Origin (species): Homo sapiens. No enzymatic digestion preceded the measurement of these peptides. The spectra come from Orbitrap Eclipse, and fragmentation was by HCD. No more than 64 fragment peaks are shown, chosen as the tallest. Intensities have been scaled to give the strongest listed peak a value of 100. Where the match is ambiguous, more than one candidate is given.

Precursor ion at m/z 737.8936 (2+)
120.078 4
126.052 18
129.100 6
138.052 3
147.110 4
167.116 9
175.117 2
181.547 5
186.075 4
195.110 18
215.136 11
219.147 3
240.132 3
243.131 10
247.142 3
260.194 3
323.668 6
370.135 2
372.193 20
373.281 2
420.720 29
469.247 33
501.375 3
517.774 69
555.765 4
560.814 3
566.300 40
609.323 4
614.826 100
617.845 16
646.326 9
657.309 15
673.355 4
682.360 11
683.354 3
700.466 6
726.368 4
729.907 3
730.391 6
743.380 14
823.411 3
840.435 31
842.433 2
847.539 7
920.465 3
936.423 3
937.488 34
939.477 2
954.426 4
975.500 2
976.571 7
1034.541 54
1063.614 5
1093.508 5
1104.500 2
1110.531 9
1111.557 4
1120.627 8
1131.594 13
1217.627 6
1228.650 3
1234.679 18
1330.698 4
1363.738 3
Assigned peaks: 175.117 y1 +R, 646.326 y6, 743.380 y7 +P, 372.193 y7^2, 840.435 y8 +P, 420.720 y8^2, 937.488 y9 +P, 469.247 y9^2, 1034.541 y10 +P, 517.774 y10^2, 1131.594 y11 +P, 566.300 y11^2, 1228.650 y12 +P, 614.826 y12^2, 247.142 b2 +FV, 823.411 y8-NH3, 920.465 y9-NH3, 219.147 a2, 120.078 imm. F
Hits:
1) FVPPPPPPPYGPGR | 99%
Modifications: none; Molecular formula: C73H103N17O16; Monoisotopic mass: 1473.7769 Da; Mass error: -2.9 ppm; Order not fixed by the main ion series: F1-V2, P9-G13